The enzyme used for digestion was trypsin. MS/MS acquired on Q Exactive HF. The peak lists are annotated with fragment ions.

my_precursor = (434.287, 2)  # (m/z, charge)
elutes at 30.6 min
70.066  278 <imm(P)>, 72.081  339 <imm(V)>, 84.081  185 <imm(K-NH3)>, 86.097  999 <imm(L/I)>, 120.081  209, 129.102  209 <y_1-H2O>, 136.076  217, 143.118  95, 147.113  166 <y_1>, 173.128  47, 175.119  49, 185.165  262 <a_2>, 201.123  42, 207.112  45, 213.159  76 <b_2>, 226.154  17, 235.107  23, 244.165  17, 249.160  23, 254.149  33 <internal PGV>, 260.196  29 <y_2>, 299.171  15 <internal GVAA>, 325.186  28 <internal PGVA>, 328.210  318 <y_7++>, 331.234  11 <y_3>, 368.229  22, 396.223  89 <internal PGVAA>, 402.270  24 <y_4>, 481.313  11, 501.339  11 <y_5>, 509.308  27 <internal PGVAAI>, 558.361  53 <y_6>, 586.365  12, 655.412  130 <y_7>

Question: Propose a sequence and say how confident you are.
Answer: {"VLPGVAAIK": "99%"}

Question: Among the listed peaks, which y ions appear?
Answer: y1, y2, y3, y4, y5, y6 and y7.

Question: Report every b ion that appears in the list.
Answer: b2.

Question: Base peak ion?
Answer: That's imm(L/I) at m/z 86.097, in other words the immonium ion of leucine or isoleucine.